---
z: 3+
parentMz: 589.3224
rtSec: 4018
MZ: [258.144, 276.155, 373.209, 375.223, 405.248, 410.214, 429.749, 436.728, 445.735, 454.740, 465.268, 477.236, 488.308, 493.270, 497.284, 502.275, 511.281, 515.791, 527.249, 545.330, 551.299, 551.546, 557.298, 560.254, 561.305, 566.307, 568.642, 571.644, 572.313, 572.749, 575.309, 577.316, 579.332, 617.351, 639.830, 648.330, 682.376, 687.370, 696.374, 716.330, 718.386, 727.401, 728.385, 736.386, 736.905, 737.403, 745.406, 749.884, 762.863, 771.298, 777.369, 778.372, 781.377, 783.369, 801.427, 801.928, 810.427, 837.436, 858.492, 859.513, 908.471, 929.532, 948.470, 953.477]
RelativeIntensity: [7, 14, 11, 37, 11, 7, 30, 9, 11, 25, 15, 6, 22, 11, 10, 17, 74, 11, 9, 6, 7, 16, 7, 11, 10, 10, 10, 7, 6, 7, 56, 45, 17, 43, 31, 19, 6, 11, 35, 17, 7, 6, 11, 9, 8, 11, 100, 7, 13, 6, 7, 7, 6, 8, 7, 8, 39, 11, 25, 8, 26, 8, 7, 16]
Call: YLKETTTALQEIVEK
Confidence: firm
Monoisotopic mass: 1764.9509 Da
Error: -3.1 ppm
Intensity explained: 69%
Backbone bonds with an ion: 10 of 14
Residues whose order the peaks leave open: Y1-K3, E4-T6
Labelled peaks:
mz,ion
745.406,y6
511.281,b9(2+)
575.309,b10(2+)
617.351,y5
810.427,b14(2+)
375.223,y3
696.374,b12(2+)
639.830,b11(2+)
429.749,y7(2+)
908.471,b8
454.740,b8(2+)
858.492,y7
488.308,y4
502.275,b9-H2O(2+)
465.268,y8(2+)
276.155,y2
373.209,y6(2+)
445.735,b8-H2O(2+)
687.370,b12-H2O(2+)
405.248,b3
515.791,y9(2+)
737.403,b13-H2O(2+) isotope
837.436,b7
728.385,y6-NH3
736.386,b6
929.532,y8
801.928,b14-H2O(2+) isotope
736.905,b13-H2O(2+)
410.214,b7-H2O(2+)
258.144,y2-H2O
801.427,b14-H2O(2+)
727.401,y6-H2O

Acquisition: Protease used: trypsin. MS2 spectra: CID, acquired on LTQ Orbitrap Velos.